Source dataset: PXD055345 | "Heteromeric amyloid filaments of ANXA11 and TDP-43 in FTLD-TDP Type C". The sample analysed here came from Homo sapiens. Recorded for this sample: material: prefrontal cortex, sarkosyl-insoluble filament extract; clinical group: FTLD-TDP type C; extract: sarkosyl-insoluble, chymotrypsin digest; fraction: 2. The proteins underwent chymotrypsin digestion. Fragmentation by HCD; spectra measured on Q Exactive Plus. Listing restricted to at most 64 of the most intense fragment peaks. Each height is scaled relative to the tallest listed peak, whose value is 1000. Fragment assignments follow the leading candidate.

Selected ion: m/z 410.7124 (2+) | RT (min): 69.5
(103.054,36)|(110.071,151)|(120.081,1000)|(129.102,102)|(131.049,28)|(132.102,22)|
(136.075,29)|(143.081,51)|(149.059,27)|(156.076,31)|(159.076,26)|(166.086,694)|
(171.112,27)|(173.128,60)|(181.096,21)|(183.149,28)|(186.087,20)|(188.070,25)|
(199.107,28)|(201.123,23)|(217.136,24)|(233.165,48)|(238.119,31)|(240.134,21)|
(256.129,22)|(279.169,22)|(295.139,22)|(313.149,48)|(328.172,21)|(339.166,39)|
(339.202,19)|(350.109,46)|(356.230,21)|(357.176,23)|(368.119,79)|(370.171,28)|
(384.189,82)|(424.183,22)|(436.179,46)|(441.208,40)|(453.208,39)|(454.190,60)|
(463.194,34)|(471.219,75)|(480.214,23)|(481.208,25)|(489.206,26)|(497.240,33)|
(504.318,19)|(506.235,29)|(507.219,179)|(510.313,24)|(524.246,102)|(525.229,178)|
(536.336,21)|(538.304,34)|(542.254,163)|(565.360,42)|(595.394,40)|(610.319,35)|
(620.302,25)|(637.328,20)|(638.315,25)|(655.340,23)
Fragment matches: [(166.086, "y1"), (279.169, "y2"), (159.076, "b2"), (256.129, "b3"), (357.176, "b4"), (471.219, "b5"), (542.254, "b6"), (655.340, "b7"), (238.119, "b3-H2O"), (339.166, "b4-H2O"), (453.208, "b5-H2O"), (454.190, "b5-NH3"), (524.246, "b6-H2O"), (525.229, "b6-NH3"), (637.328, "b7-H2O"), (638.315, "b7-NH3"), (171.112, "int PT-CO"), (181.096, "int PT-H2O"), (186.087, "int NA"), (199.107, "int PT"), (295.139, "int PTN-H2O"), (313.149, "int PTN"), (370.171, "int GPTN"), (384.189, "int PTNA"), (120.081, "imm. F")]
Top candidate: TGPTNAIF
Probability: 99%
Not ruled out: none
PTMs: none
Mass error: -2.9 ppm
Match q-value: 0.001
Taxon: Homo sapiens